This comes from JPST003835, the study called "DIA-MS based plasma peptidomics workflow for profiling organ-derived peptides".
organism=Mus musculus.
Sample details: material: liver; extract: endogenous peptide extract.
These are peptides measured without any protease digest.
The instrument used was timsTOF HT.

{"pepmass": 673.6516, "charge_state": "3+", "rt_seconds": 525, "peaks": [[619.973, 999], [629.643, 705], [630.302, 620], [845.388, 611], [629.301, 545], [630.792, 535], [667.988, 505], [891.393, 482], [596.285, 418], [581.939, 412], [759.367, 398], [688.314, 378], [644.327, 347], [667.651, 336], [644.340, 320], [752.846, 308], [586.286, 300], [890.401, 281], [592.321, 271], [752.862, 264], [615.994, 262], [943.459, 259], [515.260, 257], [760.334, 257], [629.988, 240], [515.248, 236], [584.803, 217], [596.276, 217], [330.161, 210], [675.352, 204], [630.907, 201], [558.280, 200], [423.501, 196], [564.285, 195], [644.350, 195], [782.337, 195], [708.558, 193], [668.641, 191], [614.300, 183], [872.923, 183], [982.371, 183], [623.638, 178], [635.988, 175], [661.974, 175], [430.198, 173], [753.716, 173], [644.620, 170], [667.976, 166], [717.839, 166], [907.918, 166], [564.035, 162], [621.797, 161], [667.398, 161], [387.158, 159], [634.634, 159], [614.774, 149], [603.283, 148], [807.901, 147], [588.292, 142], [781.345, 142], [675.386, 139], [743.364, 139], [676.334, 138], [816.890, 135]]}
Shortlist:
1. (ac)-SQEKASSPSGKMDGEKPVD	very high, 99%
Elemental formula: C82H135N23O34S
Error: +3.3 ppm
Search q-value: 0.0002
Protein: Threonine--tRNA ligase 1, cytoplasmic (Tars1, Q9D0R2)
Measured neutral mass: 2017.933 Da
Residues the ladder does not order: S1-E3, P8-K11, G14-E15, P17-V18
Peaks accounted for:
* 330.161 = y_3+
* 387.158 = b_3+
* 515.248 = b_4+
* 586.286 = b_5+
* 621.797 = b_12-H2O++
* 630.302 = y_12++
* 630.792 = b_12++
* 644.327 = y_6+
* 667.651 = parent-H2O+++
* 667.976 = parent-NH3+++
* 667.988 = parent-H2O+++ M+1
* 688.314 = b_13++
* 752.846 = y_15++
* 760.334 = b_7+
* 781.345 = b_15++
* 807.901 = y_16-H2O++
* 816.890 = y_16++
* 845.388 = b_16++
* 872.923 = y_17-NH3++
* 890.401 = y_8+
* 943.459 = b_18++